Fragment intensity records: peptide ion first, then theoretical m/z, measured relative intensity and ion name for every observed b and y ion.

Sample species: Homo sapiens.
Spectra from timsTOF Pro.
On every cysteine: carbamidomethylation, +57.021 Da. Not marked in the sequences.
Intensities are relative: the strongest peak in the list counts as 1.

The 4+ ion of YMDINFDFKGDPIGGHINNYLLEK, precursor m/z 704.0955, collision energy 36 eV
1467.795:0.41 <y13>
1260.132:0.66 <y22^2>
1257.659:0.46 <y11>
1146.076:0.48 <y20^2>
1089.055:0.42 <y19^2>
1015.521:0.77 <y18^2>
1006.557:0.67 <y8>
960.951:0.32 <b17^2>
893.473:0.49 <y7>
884.473:0.51 <y16^2>
820.426:0.70 <y15^2>
807.369:0.58 <b14^2>
779.430:0.27 <y6>
734.401:0.72 <y13^2>
685.875:0.44 <y12^2>
665.387:0.15 <y5>
637.265:0.27 <b5>
629.333:0.62 <y11^2>
600.822:0.47 <y10^2>
572.311:0.65 <y9^2>
523.222:0.25 <b4>
502.324:0.62 <y4>
447.240:0.14 <y7^2>
410.138:0.73 <b3>
389.239:1.00 <y3>
295.111:0.15 <b2>
276.155:0.51 <y2>

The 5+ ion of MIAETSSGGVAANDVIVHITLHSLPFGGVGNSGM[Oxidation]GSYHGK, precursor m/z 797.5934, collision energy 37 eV
1490.740:0.38 <y29^2>
1291.153:0.20 <y25^2>
1266.553:0.35 <y13>
1185.076:0.30 <y23^2>
1116.547:0.38 <y22^2>
1110.463:0.11 <y11>
1053.442:0.19 <y10>
1009.481:0.18 <y20^2>
1004.472:0.11 <b11>
983.999:0.10 <b20^2>
952.939:0.28 <y19^2>
939.399:0.43 <y9>
933.475:0.37 <b19^2>
933.435:0.18 <b10>
884.410:0.40 <y18^2>
852.367:0.25 <y8>
840.894:0.61 <y17^2>
834.366:0.09 <b9>
784.352:0.78 <y16^2>
777.345:0.09 <b8>
735.825:0.67 <y15^2>
662.291:0.46 <y14^2>
648.310:1.00 <y6>
633.291:0.37 <b6>
605.269:0.59 <y12^2>
555.735:0.77 <y11^2>
546.259:0.72 <b5>
527.225:0.20 <y10^2>
504.257:0.18 <y4>
470.203:0.24 <y9^2>
445.212:0.31 <b4>
426.687:0.55 <y8^2>
398.176:0.18 <y7^2>
341.193:0.23 <y3>
316.169:0.29 <b3>
245.132:0.24 <b2>

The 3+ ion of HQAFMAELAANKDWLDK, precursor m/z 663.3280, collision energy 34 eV
1173.626:0.09 <y10>
1070.509:0.58 <b10>
1060.542:0.33 <y9>
999.472:0.33 <b9>
989.505:0.20 <y8>
925.959:0.20 <y16^2>
918.468:0.24 <y7>
861.930:0.19 <y15^2>
826.411:0.35 <y14^2>
815.350:0.41 <b7>
804.425:0.28 <y6>
752.877:0.30 <y13^2>
686.308:0.54 <b6>
676.330:0.20 <y5>
615.271:0.79 <b5>
587.317:0.57 <y10^2>
561.303:0.34 <y4>
530.775:0.25 <y9^2>
500.239:0.56 <b9^2>
495.256:0.65 <y8^2>
484.230:0.59 <b4>
464.721:1.00 <b8^2>
459.738:0.54 <y7^2>
402.716:0.46 <y6^2>
375.224:0.45 <y3>
337.162:0.37 <b3>
266.125:0.73 <b2>
262.140:0.63 <y2>

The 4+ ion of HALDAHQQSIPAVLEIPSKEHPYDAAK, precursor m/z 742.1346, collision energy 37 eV
1484.738:0.06 <y13>
1368.702:0.04 <b13>
1242.611:0.18 <y11>
1145.559:0.10 <y10>
1101.544:0.09 <b10>
1097.081:0.15 <y20^2>
1058.526:0.09 <y9>
1033.052:0.30 <y19^2>
989.536:0.38 <y18^2>
988.460:0.16 <b9>
932.994:0.35 <y17^2>
930.432:0.11 <y8>
901.427:0.10 <b8>
884.467:0.15 <y16^2>
862.460:0.12 <b16^2>
848.949:0.31 <y15^2>
805.918:0.11 <b15^2>
801.389:0.23 <y7>
799.415:0.32 <y14^2>
773.369:0.17 <b7>
742.873:0.62 <y13^2>
741.397:0.32 <b14^2>
684.855:0.25 <b13^2>
678.351:0.21 <y12^2>
664.330:0.58 <y6>
645.310:0.64 <b6>
635.320:0.61 <b12^2>
621.809:0.48 <y11^2>
599.802:0.11 <b11^2>
573.283:0.13 <y10^2>
567.277:0.18 <y5>
551.275:0.38 <b10^2>
529.767:0.30 <y9^2>
508.251:0.27 <b5>
494.733:0.50 <b9^2>
451.217:0.37 <b8^2>
437.214:0.15 <b4>
404.214:0.19 <y4>
387.188:1.00 <b7^2>
323.159:0.15 <b6^2>
322.187:0.18 <b3>
289.187:0.04 <y3>

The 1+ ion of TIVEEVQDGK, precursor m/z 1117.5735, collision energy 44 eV
804.373:0.90 <y7>
799.420:0.98 <b7>
675.331:0.27 <y6>
671.361:0.23 <b6>
572.293:0.85 <b5>
546.288:0.52 <y5>
447.220:1.00 <y4>
443.250:0.21 <b4>

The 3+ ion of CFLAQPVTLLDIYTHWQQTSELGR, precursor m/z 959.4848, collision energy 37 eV
1285.174:0.46 <y22^2>
1228.632:0.37 <y21^2>
1193.114:1.00 <y20^2>
1129.084:0.81 <y19^2>
1108.054:0.50 <b18^2>
1031.024:0.28 <y17^2>
980.500:0.49 <y16^2>
923.958:0.47 <y15^2>
918.464:0.20 <y8>
809.902:0.19 <y13^2>
790.405:0.39 <y7>
753.360:0.36 <y12^2>
662.347:0.35 <y6>
621.305:0.60 <y10^2>
620.286:0.96 <b5>
492.228:0.62 <b4>
421.190:0.60 <b3>
308.106:0.40 <b2>

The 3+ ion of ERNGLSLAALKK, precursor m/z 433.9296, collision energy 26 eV
912.490:0.03 <b9>
841.453:0.17 <b8>
770.416:0.15 <b7>
730.482:0.13 <y7>
657.331:1.00 <b6>
643.450:0.28 <y6>
585.870:0.29 <y11^2>
570.299:0.70 <b5>
530.366:0.94 <y5>
459.329:0.28 <y4>
457.215:0.71 <b4>
400.194:0.13 <b3>
388.292:0.15 <y3>
365.745:0.13 <y7^2>
286.151:0.14 <b2>
285.653:0.19 <b5^2>
275.208:0.27 <y2>

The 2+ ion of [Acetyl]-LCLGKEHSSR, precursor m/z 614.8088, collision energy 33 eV
1073.516:0.15 <y9>
1054.499:0.14 <b9>
967.467:0.49 <b8>
615.284:0.53 <y5>
614.333:0.85 <b5>
486.242:0.58 <y4>
349.183:0.69 <y3>
262.151:1.00 <y2>

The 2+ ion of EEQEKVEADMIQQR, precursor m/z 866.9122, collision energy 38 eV
1217.631:0.33 <y10>
1089.536:1.00 <y9>
990.467:0.73 <y8>
790.388:0.33 <y6>
675.361:0.91 <y5>
516.194:0.82 <b4>
431.236:0.94 <y3>
387.151:0.76 <b3>

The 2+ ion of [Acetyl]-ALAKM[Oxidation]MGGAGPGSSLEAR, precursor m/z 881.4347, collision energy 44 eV
1535.730:0.38 <y16>
1516.713:0.50 <b16>
1274.587:0.54 <b14>
873.442:1.00 <y9>
426.271:0.30 <b4>
375.199:0.15 <y3>
246.156:0.74 <y2>

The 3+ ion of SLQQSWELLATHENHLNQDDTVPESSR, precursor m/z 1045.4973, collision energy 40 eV
1403.655:0.23 <y24^2>
1339.626:0.56 <y23^2>
1296.110:0.17 <y22^2>
1280.607:0.57 <b22^2>
1203.070:0.11 <y21^2>
1138.549:0.53 <y20^2>
1123.035:0.44 <b19^2>
1085.563:1.00 <b9>
1082.007:0.25 <y19^2>
1025.465:0.52 <y18^2>
1001.492:0.29 <b17^2>
989.946:0.46 <y17^2>
972.479:0.26 <b8>
944.471:0.29 <b16^2>
939.422:0.17 <y16^2>
890.421:0.09 <y8>
887.929:0.43 <b15^2>
870.893:0.37 <y15^2>
775.394:0.08 <y7>
749.350:0.43 <y13^2>
730.352:0.20 <b6>
674.347:0.23 <y6>
575.278:0.46 <y5>
544.273:0.52 <b5>
478.226:0.54 <y4>
457.241:0.57 <b4>
329.182:0.71 <b3>

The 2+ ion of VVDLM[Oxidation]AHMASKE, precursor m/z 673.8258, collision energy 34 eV
1247.576:0.52 <y11>
1148.507:0.15 <y10>
1071.496:0.28 <b10>
984.464:0.16 <b9>
920.396:0.15 <y8>
782.387:0.32 <b7>
773.361:0.77 <y7>
702.324:0.61 <y6>
574.291:0.28 <b5>
565.265:0.65 <y5>
434.225:0.84 <y4>
427.255:0.76 <b4>
363.187:1.00 <y3>
314.171:0.68 <b3>